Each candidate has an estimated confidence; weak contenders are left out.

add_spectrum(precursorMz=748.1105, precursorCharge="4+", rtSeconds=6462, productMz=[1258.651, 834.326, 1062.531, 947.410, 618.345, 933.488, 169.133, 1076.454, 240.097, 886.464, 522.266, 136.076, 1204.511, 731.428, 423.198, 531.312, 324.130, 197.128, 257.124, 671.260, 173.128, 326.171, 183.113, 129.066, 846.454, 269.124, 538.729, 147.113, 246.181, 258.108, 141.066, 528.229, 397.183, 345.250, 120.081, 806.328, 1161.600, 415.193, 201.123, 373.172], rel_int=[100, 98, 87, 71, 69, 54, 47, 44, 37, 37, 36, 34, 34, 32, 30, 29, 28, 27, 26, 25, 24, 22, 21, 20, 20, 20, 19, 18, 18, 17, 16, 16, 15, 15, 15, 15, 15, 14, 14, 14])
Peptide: EGHVVC[+45.9877]YLEQLGTQQPVESDISGEVVK
Confidence: strong
Formula: C128H205N33O45S2; Calculated monoisotopic mass: 2988.4209 Da; Error: -2.7 ppm; Matched intensity: 90%; Bonds covered: 19 of 26; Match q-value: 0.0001; Precursor neutral mass: 2988.413 Da
Matched peaks: 136.08 Y immonium, 147.11 y1, 169.13 int PV-CO, 173.13 y3²⁺, 183.11 int IS-H2O, 197.13 int PV, 201.12 int IS, 240.10 int EQ-H2O, 246.18 y2, 257.12 int QQ, 258.11 int EQ, 324.13 b3, 326.17 int PVE, 345.25 y3, 373.17 int DISG, 415.19 int GTQQ, 423.20 b4, 522.27 b5, 528.23 int PVESD, 531.31 y5, 538.73 b9²⁺, 618.35 y6, 671.26 b6, 731.43 y7, 806.33 a7, 834.33 b7, 846.45 y8, 933.49 y9, 947.41 b8, 1062.53 y10, 1076.45 b9, 1161.60 y11, 1204.51 b10, 1258.65 y12

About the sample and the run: The specimen is from Marchantia polymorpha. The protease here was trypsin. Instrument: Orbitrap Exploris 480; fragmentation: HCD.